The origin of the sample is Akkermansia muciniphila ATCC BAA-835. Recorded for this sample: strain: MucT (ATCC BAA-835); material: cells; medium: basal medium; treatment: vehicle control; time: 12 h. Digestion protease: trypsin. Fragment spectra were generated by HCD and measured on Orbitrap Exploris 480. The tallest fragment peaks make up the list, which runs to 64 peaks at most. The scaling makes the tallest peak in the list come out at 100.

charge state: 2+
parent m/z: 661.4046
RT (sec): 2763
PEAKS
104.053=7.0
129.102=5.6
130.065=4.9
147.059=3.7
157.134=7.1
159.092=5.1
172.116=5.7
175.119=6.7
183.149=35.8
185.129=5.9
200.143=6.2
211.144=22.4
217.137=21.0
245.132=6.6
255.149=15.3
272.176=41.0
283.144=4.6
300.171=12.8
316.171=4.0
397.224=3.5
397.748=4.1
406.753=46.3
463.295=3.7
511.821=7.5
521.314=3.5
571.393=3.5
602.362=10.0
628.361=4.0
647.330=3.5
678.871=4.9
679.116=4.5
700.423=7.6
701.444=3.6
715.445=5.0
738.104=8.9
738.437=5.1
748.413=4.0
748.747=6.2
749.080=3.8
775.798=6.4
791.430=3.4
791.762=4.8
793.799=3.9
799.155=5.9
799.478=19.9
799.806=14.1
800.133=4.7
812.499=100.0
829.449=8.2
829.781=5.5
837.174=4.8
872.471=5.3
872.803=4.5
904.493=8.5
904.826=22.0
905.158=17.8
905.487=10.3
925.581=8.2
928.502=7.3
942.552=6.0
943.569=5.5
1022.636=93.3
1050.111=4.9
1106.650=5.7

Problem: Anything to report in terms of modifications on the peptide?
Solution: Modifications to report: none.

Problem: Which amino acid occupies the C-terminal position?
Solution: Arginine [R].

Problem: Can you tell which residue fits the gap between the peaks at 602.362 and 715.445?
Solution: It works out to 113.083, which fits leucine or isoleucine (L/I) (residue mass 113.084).

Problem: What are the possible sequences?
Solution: {"WLPLPLTNVIR": "high"}

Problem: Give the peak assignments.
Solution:
ion	m/z
y1	175.12
y5	602.36
y6	715.45
y7	812.50
y7^2	406.75
y8	925.58
y8^2	463.30
y9	1022.64
y9^2	511.82
b2	300.17
b3	397.22
y7-18^2	397.75
a2	272.18
int(LP-28)	183.15
int(LP)	211.14
immonium W	159.09

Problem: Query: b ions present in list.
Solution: b2 and b3.

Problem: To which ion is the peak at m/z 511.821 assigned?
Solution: Ion y9^2 is the peak at m/z 511.821: the last 9 residues (PLPLTNVIR), charge 2+.

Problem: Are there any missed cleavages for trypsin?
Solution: Missed sites: 0.

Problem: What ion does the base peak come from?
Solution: m/z 812.499 corresponds to y7, i.e. the last 7 residues (PLTNVIR), charge 1+.